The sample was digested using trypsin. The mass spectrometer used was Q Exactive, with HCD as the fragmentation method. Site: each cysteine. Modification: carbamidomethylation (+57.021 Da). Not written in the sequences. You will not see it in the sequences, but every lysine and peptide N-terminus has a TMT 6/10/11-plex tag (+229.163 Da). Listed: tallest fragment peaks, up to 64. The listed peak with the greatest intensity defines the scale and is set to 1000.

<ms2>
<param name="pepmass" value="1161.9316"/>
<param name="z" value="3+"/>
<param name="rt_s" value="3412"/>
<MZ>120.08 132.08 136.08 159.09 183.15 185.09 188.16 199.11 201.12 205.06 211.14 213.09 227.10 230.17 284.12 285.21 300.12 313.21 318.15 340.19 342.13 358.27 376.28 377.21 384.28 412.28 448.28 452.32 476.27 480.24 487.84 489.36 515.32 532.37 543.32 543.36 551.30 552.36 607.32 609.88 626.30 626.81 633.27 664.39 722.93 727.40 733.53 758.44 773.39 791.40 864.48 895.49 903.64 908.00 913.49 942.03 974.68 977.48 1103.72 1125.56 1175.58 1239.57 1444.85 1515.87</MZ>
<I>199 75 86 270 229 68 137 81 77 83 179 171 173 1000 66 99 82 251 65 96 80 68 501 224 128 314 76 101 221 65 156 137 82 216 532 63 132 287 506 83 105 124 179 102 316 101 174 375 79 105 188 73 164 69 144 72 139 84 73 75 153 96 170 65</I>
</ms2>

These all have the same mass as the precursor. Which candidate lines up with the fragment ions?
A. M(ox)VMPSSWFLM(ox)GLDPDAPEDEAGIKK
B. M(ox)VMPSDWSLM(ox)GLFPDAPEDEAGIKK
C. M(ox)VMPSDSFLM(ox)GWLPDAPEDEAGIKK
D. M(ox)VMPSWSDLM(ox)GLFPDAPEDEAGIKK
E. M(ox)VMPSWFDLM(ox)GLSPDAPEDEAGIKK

E

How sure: 0.99
Interpreted peaks:
Imm-F: 120.08
Imm-W: 159.09
internal PS: 185.09
internal PE-CO: 199.11
internal LS: 201.12
internal M(ox)G: 205.06
internal PD: 213.09
internal PE: 227.10
whole tag: 230.17
internal PDA: 284.12
internal SPD: 300.12
internal LM(ox)G: 318.15
internal PED: 342.13
y1-H2O: 358.27
y1: 376.28
b1: 377.21
b2-CH4SO: 412.28
a2: 448.28
y4²⁺: 452.32
b2: 476.27
y5²⁺: 487.84
b3-CH4SO: 543.32
y6-H2O²⁺: 543.36
y6²⁺: 552.36
b3: 607.32
y7²⁺: 609.88
internal PSWFD: 633.27
y9²⁺: 722.93
b5-CH4SO: 727.40
y2: 733.53
y10²⁺: 758.44
b5-H2O: 773.39
b5: 791.40
y12²⁺: 864.48
y4: 903.64
y13²⁺: 908.00
b6-CH4SO: 913.49
y5: 974.68
b6: 977.48
y6: 1103.72
b8-CH4SO: 1175.58
b8: 1239.57
y9: 1444.85
y10: 1515.87